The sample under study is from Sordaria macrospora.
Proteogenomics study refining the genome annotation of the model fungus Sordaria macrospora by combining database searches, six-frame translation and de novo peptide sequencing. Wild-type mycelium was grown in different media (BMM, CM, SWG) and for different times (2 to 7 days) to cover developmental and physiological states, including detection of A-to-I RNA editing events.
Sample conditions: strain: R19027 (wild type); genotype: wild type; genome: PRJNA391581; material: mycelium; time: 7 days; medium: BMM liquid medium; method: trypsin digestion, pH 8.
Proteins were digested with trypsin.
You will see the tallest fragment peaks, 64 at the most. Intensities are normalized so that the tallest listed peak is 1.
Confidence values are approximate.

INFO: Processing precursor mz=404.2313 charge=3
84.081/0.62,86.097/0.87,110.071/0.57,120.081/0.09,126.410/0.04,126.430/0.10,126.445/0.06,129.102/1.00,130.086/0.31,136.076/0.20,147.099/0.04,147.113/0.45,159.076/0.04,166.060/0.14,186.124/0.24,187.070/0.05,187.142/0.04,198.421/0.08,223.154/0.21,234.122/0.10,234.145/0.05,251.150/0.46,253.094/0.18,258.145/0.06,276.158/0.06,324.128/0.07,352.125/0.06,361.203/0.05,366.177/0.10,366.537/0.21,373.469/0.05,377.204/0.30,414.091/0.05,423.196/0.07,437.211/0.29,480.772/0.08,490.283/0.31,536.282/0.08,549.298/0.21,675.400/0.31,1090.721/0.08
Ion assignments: 147.11 -> y1 +K | 276.16 -> y2 +E | 377.20 -> y3 +T | 490.28 -> y4 +L | 675.40 -> y6 +GK | 480.77 -> y9^2 +DAV | 549.30 -> y10^2 +H | 366.54 -> y10^3 | 251.15 -> b2 +LH | 366.18 -> b3 +D | 437.21 -> b4 +A | 536.28 -> b5 +V | 361.20 -> b7^2 +GK | 129.10 -> y1-H2O | 130.09 -> y1-NH3 | 258.15 -> y2-H2O | 223.15 -> a2 | 159.08 -> int. DA-CO | 186.12 -> int. GK | 187.07 -> int. DA | 253.09 -> int. HD | 324.13 -> int. HDA | 423.20 -> int. HDAV | 84.08 -> K-NH3 immonium | 86.10 -> L/I immonium | 110.07 -> H immonium
Ranking:
#1 LHDAVGKLTEK 0.99
Intensity explained: 86%; From protein: Uncharacterized protein (SMACR_02840, A0A8S8ZV32); Residues: 685-695; Order not fixed by the main ion series: G6-K7